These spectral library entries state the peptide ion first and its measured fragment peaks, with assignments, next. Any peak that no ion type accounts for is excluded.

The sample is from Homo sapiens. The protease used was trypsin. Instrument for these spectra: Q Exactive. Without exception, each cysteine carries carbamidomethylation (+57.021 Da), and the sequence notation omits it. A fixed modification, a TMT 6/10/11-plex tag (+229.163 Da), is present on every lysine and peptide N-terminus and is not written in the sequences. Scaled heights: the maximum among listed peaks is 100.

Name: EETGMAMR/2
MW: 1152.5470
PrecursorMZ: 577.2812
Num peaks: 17
102.055 10 E immonium
104.053 34 M immonium
112.087 9 R-NH3 immonium
158.092 27 y1-NH3+
175.119 87 y1+
230.170 100 intact tag
289.133 19 y2-NH3+
331.217 11 a1+
359.212 15 b1+
360.171 9 y3-NH3+
488.255 18 b2+
589.303 10 b3+
646.323 48 b4+
666.307 12 y6+
749.369 16 a5+
777.363 43 b5+
848.402 20 b6+
Match probability: 99%

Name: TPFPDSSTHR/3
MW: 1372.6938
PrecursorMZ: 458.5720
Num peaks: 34
110.071 14 H immonium
112.087 1 R-NH3 immonium
120.081 5 F immonium
158.093 4 y1-NH3+
175.119 19 y1+
185.092 4 internal PD-CO
211.119 1 internal TH-CO
213.087 9 internal PD
230.170 21 intact tag
239.114 4 internal TH
282.108 1 internal PDS-H2O
295.152 7 y2-NH3+
300.119 2 internal PDS
303.223 17 a1+
312.178 6 y2+
331.218 100 b1+
396.199 2 y3-NH3+
400.276 13 a2+
410.261 2 b2-H2O+
413.178 1 internal SSTH
413.226 6 y3+
428.271 3 b2+
483.231 1 y4-NH3+
500.258 7 y4+
547.344 22 a3+
569.279 3 y5-H2O+
575.339 27 b3+
587.290 30 y5+
625.259 1 internal PDSSTH
684.306 4 y6-H2O+
702.316 21 y6+
781.359 3 y7-H2O+
787.419 2 b5+
799.370 13 y7+
Match probability: 99%

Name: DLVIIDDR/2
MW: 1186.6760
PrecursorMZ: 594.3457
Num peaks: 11
175.119 75 y1+
229.117 13 internal ID
230.170 35 intact tag
290.146 100 y2+
345.198 36 b1+
458.280 37 b2+
529.354 16 a3+
557.349 69 b3+
670.432 26 b4+
843.497 28 y7+
898.544 21 b6+
Match probability: 99%